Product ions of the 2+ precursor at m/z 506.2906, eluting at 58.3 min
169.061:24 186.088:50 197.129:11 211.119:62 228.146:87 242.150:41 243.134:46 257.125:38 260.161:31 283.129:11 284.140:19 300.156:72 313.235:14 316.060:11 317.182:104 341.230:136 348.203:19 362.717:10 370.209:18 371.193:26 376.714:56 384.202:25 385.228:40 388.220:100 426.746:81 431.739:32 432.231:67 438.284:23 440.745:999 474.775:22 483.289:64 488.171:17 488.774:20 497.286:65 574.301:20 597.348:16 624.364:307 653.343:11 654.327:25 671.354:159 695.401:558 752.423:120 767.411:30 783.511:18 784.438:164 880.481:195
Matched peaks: y2 +QL (260.161) | y3 +G (317.182) | y4 +A (388.220) | y5 +W (574.301) | y6 +P (671.354) | y7 +L (784.438) | b2 +AR (228.146) | b3 +L (341.230) | b4 +P (438.284) | b5 +W (624.364) | b6 +A (695.401) | b6^2+ (348.203) | b7 +G (752.423) | b7^2+ (376.714) | b8 +Q (880.481) | b8^2+ (440.745) | y2-H2O (242.150) | y2-NH3 (243.134) | y3-NH3 (300.156) | y4-H2O (370.209) | y4-NH3 (371.193) | y6-NH3 (654.327) | y7-NH3 (767.411) | b2-NH3 (211.119) | b8-H2O^2+ (431.739) | b8-NH3^2+ (432.231) | a3 (313.235) | prec-H2O^2+ (497.286) | internal GQ (186.088) | internal AGQ (257.125) | internal PW (284.140)
Interpretation: ARLPWAGQL [0.99]
Calculated monoisotopic mass: 1010.5661 Da
Share of listed intensity explained: 91%
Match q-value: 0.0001
Source protein: Pre-B-cell leukemia transcription factor-interacting protein 1 (PBXIP1, Q96AQ6)
Residues: 624-632
Taxon: Homo sapiens
Neutral mass: 1010.567 Da
Residues the ladder does not order: A1-R2

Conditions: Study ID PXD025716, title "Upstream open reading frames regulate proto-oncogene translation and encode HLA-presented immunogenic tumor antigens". This sample is of Homo sapiens origin. Sample details: material: CD34-enriched hematopoietic progenitor cells from mobilized blood; clinical group: benign (no hematological malignancy); extract: HLA class I peptides (W6/32 immunoaffinity); method: nano-LC-MS/MS, Orbitrap Fusion Lumos, CID, positive. Which protease was used? None; the peptides were measured undigested. Method used for fragmentation: CID.